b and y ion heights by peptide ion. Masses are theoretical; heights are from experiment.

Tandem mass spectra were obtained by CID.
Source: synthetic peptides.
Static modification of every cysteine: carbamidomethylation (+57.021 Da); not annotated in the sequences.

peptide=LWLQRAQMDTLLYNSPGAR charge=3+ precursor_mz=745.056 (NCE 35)
[244.135,1] y5^2+
[246.156,3] y2
[300.171,5] b2
[301.156,1] y6^2+
[303.178,3] y3
[349.211,1] b5^2+
[382.688,1] y7^2+
[400.230,34] y4
[413.255,2] b3
[439.230,7] y8^2+
[448.759,2] b7^2+
[487.262,38] y5
[495.772,1] y9^2+
[514.279,4] b8^2+
[541.313,5] b4
[546.296,3] y10^2+
[571.792,2] b9^2+
[601.305,51] y6
[622.316,27] b10^2+
[678.858,79] b11^2+
[697.414,8] b5
[733.359,30] y13^2+
[735.400,100] b12^2+
[764.369,76] y7
[768.452,1] b6
[816.932,51] b13^2+
[846.928,3] y15^2+
[873.953,33] b14^2+
[877.453,38] y8
[896.510,9] b7
[917.469,50] b15^2+
[965.996,4] b16^2+
[990.537,4] y9
[994.507,3] b17^2+
[1027.551,1] b8
[1030.025,6] b18^2+
[1060.539,1] y18^2+
[1091.584,1] y10
[1142.578,1] b9
[1206.611,3] y11
[1243.625,3] b10
[1337.652,1] y12
[1356.709,4] b11
[1469.793,2] b12
[1632.857,1] b13

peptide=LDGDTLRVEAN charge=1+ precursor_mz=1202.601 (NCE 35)
[502.214,1] b5
[588.310,1] y5
[615.298,1] b6
[701.394,1] y6
[771.400,8] b7
[802.442,39] y7
[870.468,3] b8
[917.469,1] y8
[974.490,100] y9
[999.511,17] b9
[1070.548,20] b10
[1089.517,1] y10

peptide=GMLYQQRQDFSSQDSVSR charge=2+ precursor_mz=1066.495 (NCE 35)
[302.153,1] b3
[361.219,1] y3
[448.251,54] y4
[465.217,1] b4
[560.764,1] b9^2+
[563.278,4] y5
[564.252,1] y10^2+
[593.275,1] b5
[628.281,1] y11^2+
[634.298,1] b10^2+
[691.337,3] y6
[706.332,2] y12^2+
[721.330,2] b12^2+
[721.334,2] b6
[770.361,1] y13^2+
[778.369,7] y7
[785.359,1] b13^2+
[834.390,4] y14^2+
[865.401,15] y8
[877.435,10] b7
[886.389,1] b15^2+
[915.922,5] y15^2+
[972.464,1] y16^2+
[1005.493,5] b8
[1012.469,98] y9
[1120.520,100] b9
[1127.496,10] y10
[1255.555,9] y11
[1267.589,10] b10
[1354.621,3] b11
[1411.656,1] y12
[1441.653,2] b12
[1539.715,1] y13
[1569.711,5] b13
[1667.773,5] y14
[1684.738,70] b14
[1771.770,2] b15
[1870.839,1] b16
[1957.871,2] b17

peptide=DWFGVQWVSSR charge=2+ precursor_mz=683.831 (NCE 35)
[262.151,13] y2
[302.114,34] b2
[349.183,50] y3
[431.233,7] y7^2+
[448.251,33] y4
[449.182,22] b3
[506.203,22] b4
[533.277,62] y9^2+
[605.272,64] b5
[626.317,36] y10^2+
[634.331,71] y5
[733.330,24] b6
[762.389,100] y6
[861.458,27] y7
[918.479,100] y8
[919.410,56] b7
[1018.478,70] b8
[1065.548,62] y9
[1105.510,21] b9
[1192.542,10] b10

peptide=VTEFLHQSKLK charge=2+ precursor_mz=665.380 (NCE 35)
[201.123,3] b2
[260.197,12] y2
[302.195,1] y5^2+
[330.166,7] b3
[364.192,1] b6^2+
[370.724,5] y6^2+
[388.292,7] y3
[427.266,3] y7^2+
[428.222,1] b7^2+
[475.324,21] y4
[477.234,10] b4
[500.801,29] y8^2+
[535.785,14] b9^2+
[565.322,39] y9^2+
[590.318,10] b5
[592.327,49] b10^2+
[603.382,36] y5
[615.846,65] y10^2+
[727.377,30] b6
[740.441,100] y6
[853.525,42] y7
[855.436,31] b7
[942.468,15] b8
[1000.594,32] y8
[1070.563,34] b9
[1129.636,22] y9
[1183.647,28] b10
[1230.684,2] y10

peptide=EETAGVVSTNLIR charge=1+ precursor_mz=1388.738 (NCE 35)
[401.287,3] y3
[515.330,19] y4
[587.267,10] b6
[616.378,9] y5
[686.336,17] b7
[703.410,11] y6
[773.368,2] b8
[802.478,2] y7
[874.415,3] b9
[901.547,15] y8
[958.568,20] y9
[988.458,1] b10
[1029.605,15] y10
[1101.542,12] b11
[1130.653,100] y11
[1214.626,4] b12
[1259.695,33] y12

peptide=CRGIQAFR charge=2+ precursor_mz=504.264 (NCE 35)
[175.119,36] y1
[244.126,1] b4^2+
[261.145,1] y4^2+
[308.155,2] b5^2+
[317.139,20] b2
[322.187,11] y2
[343.674,5] b6^2+
[346.198,2] y6^2+
[374.160,3] b3
[393.224,20] y3
[417.208,4] b7^2+
[424.248,6] y7^2+
[487.245,67] b4
[521.283,27] y4
[615.303,27] b5
[634.367,14] y5
[686.340,46] b6
[691.389,100] y6
[833.409,73] b7

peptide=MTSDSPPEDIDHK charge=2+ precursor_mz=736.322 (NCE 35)
[233.095,4] b2
[284.172,9] y2
[320.127,1] b3
[399.199,7] y3
[427.206,1] y7^2+
[435.154,11] b4
[475.733,11] y8^2+
[512.283,9] y4
[519.249,13] y9^2+
[522.186,16] b5
[576.762,1] y10^2+
[619.239,3] b6
[620.278,32] y11^2+
[627.310,9] y5
[663.269,2] b12^2+
[670.802,14] y12^2+
[716.292,1] b7
[756.352,2] y6
[845.335,3] b8
[853.405,18] y7
[950.458,100] y8
[960.362,8] b9
[1037.490,37] y9
[1073.446,3] b10
[1152.517,7] y10
[1188.473,12] b11
[1239.549,12] y11
[1325.531,3] b12
[1340.596,1] y12

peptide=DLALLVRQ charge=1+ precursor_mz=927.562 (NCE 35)
[300.155,4] b3
[303.178,1] y2
[402.246,1] y3
[413.239,7] b4
[515.330,1] y4
[526.324,8] b5
[625.392,3] b6
[628.414,1] y5
[699.451,3] y6
[781.493,23] b7
[812.535,100] y7

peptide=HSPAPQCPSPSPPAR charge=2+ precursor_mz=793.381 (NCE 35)
[225.098,6] b2
[246.156,1] y2
[322.151,1] b3
[343.209,2] y3
[356.193,1] y7^2+
[393.188,7] b4
[404.719,2] y8^2+
[438.195,1] b8^2+
[440.262,15] y4
[481.711,3] b9^2+
[490.241,1] b5
[527.294,1] y5
[530.237,3] b10^2+
[597.290,52] y11^2+
[618.299,5] b6
[622.280,3] b12^2+
[624.346,7] y6
[632.809,3] y12^2+
[681.335,100] y13^2+
[706.325,6] b14^2+
[711.378,4] y7
[724.851,72] y14^2+
[778.330,16] b7
[808.431,22] y8
[875.383,1] b8
[962.415,5] b9
[968.462,12] y9
[1059.468,2] b10
[1096.520,4] y10
[1146.500,5] b11
[1193.573,36] y11
[1264.610,6] y12
[1361.663,76] y13
[1411.642,4] b14
[1448.695,5] y14

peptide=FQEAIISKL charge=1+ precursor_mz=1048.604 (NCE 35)
[347.229,8] y3
[405.177,12] b3
[460.313,31] y4
[476.214,32] b4
[573.397,18] y5
[589.298,100] b5
[644.434,25] y6
[702.382,64] b6
[773.477,12] y7
[789.414,38] b7
[901.535,2] y8
[917.509,39] b8

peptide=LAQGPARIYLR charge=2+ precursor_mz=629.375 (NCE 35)
[175.119,1] y1
[185.128,3] b2
[288.203,8] y2
[313.187,6] b3
[360.729,2] y5^2+
[370.208,8] b4
[396.248,2] y6^2+
[404.245,2] b8^2+
[444.774,14] y7^2+
[451.266,27] y3
[467.261,2] b5
[473.285,19] y8^2+
[485.777,5] b9^2+
[537.314,31] y9^2+
[538.298,4] b6
[542.319,8] b10^2+
[564.350,62] y4
[572.833,29] y10^2+
[694.399,20] b7
[720.452,3] y5
[791.489,2] y6
[807.484,15] b8
[888.541,5] y7
[945.563,8] y8
[970.547,32] b9
[1073.621,2] y9
[1083.631,100] b10
[1144.659,1] y10